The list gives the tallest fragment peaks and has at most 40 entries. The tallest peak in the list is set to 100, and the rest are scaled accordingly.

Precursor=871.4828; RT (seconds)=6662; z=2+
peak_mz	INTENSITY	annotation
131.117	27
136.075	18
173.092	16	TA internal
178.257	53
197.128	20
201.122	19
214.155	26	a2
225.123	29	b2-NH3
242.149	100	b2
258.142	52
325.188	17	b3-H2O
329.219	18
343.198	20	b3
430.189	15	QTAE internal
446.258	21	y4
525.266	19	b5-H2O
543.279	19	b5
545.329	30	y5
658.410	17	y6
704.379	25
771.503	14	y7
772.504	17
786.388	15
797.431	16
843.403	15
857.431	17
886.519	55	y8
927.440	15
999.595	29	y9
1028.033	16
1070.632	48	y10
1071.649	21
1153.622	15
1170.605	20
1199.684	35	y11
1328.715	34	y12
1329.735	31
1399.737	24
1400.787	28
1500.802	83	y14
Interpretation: IQTAEEALDLIVDAIK
Confidence: 99%
Formula: C77H132N18O27
Theoretical neutral mass: 1740.9509 Da
Precursor mass error: +0.1 ppm
Backbone bonds with an ion: 11 of 15
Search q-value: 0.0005
Peptide ends: one end was not made by the enzyme

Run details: Recorded for this sample: organism: Saccharomyces cerevisiae. Enzyme used for proteolysis: trypsin. Fragmentation mode: HCD.